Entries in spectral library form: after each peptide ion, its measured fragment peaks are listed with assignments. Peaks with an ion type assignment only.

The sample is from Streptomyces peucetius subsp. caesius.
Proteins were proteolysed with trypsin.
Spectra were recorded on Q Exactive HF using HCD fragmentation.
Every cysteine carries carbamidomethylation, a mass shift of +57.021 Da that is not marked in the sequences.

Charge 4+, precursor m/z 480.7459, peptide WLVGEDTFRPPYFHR
(136.076, 18) <immonium Y>
(158.093, 8) <y1-NH3>
(159.092, 93) <immonium W>
(175.119, 68) <y1>
(272.176, 69) <a2>
(300.172, 20) <b2>
(312.178, 13) <y2>
(405.224, 10) <int(TFR)>
(408.711, 11) <y6 2+>
(459.248, 29) <y3>
(520.254, 7) <int(DTFR)>
(560.295, 19) <y8 2+>
(610.819, 46) <y9 2+>
(659.328, 7) <y10-H2O 2+>
(659.824, 10) <y10-NH3 2+>
(668.335, 34) <y10 2+>
(719.360, 8) <y5>
(732.854, 13) <y11 2+>
(752.363, 21) <y12-H2O 2+>
(761.366, 100) <y12 2+>
(810.901, 9) <y13 2+>
(816.416, 51) <y6>
ID confidence: 99%

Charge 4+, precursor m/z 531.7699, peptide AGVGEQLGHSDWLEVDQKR
(158.093, 10) <y1-NH3>
(159.092, 41) <immonium W>
(175.119, 78) <y1>
(273.654, 10) <y4 2+>
(303.211, 9) <y2>
(315.130, 21) <int(GEQ)>
(323.186, 13) <y5 2+>
(378.702, 11) <y6-H2O 2+>
(397.148, 10) <int(GHSD)>
(414.243, 10) <y3-NH3>
(431.276, 58) <y3>
(546.301, 65) <y4>
(638.318, 17) <y10 2+>
(645.369, 68) <y5>
(698.339, 9) <y11-NH3 2+>
(731.347, 14) <b14-H2O 2+>
(735.358, 26) <y12 2+>
(756.399, 12) <y6-H2O>
(774.411, 100) <y6>
(791.898, 9) <y13 2+>
(792.403, 10) <y13 2+ M+1>
(847.417, 14) <y14-NH3 2+>
(849.423, 19) <b9>
(887.500, 28) <y7>
(948.952, 13) <y16 2+>
(1073.570, 14) <y8>
(1188.612, 10) <y9>
(1275.635, 22) <y10>
ID confidence: 99%

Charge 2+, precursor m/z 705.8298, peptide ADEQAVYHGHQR
(175.119, 47) <y1>
(187.071, 30) <b2>
(245.076, 16) <int(DE)>
(258.109, 32) <int(EQ)>
(303.178, 23) <y2>
(316.115, 17) <b3>
(373.136, 14) <int(DEQ)>
(497.257, 44) <y4>
(515.212, 33) <b5>
(634.319, 42) <y5>
(797.381, 100) <y6>
(896.446, 49) <y7>
(967.481, 46) <y8>
ID confidence: 99%

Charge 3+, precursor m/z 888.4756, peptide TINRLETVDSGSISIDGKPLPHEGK
(186.124, 24) <y2-H2O>
(187.144, 20) <a2>
(201.124, 17) <int(TV)>
(204.135, 17) <y2>
(211.146, 5) <int(PL)>
(215.140, 7) <b2>
(235.119, 15) <int(PH)>
(301.153, 10) <int(DGK)>
(315.167, 19) <y3-H2O>
(316.153, 9) <y3-NH3>
(333.176, 23) <y3>
(364.163, 11) <int(PHE)>
(421.186, 5) <int(PHEG)>
(445.255, 7) <int(PLPH)>
(470.238, 11) <y4>
(481.778, 8) <y9 2+>
(485.289, 5) <b4>
(549.281, 15) <y5-H2O>
(565.304, 5) <b10 2+>
(567.289, 94) <y5>
(574.303, 11) <int(PLPHE)>
(595.828, 5) <y11 2+>
(596.328, 6) <y11 2+ M+1>
(628.326, 11) <b12-H2O 2+>
(628.820, 7) <b12-NH3 2+>
(631.325, 5) <int(PLPHEG)>
(637.327, 5) <b12 2+>
(639.346, 7) <y12 2+>
(639.848, 7) <y12 2+ M+1>
(695.895, 8) <y13 2+>
(727.411, 24) <b6>
(737.382, 6) <b14 2+>
(759.421, 13) <y7-H2O>
(777.426, 100) <y7>
(810.444, 4) <b7-H2O>
(811.437, 7) <y16 2+>
(828.454, 17) <b7>
(882.471, 17) <prec-H2O 3+>
(882.795, 16) <prec-NH3 3+>
(899.537, 5) <a8>
(927.528, 32) <b8>
(962.546, 33) <y9>
(1042.551, 42) <b9>
(1059.559, 6) <y10-H2O>
(1077.571, 37) <y10>
(1129.588, 11) <b10>
(1166.124, 6) <b22 2+>
(1186.608, 12) <b11>
(1190.650, 16) <y11>
(1230.617, 6) <b23 2+>
(1255.626, 31) <b12-H2O>
(1259.686, 7) <y12-H2O>
(1273.639, 45) <b12>
(1277.684, 40) <y12>
(1386.728, 18) <b13>
(1455.751, 13) <b14-H2O>
(1473.779, 13) <b14>
(1477.793, 4) <y14>
(1568.834, 5) <b15-H2O>
(1586.850, 8) <b15>
(1701.876, 21) <b16>
(1758.914, 6) <b17>
ID confidence: 99%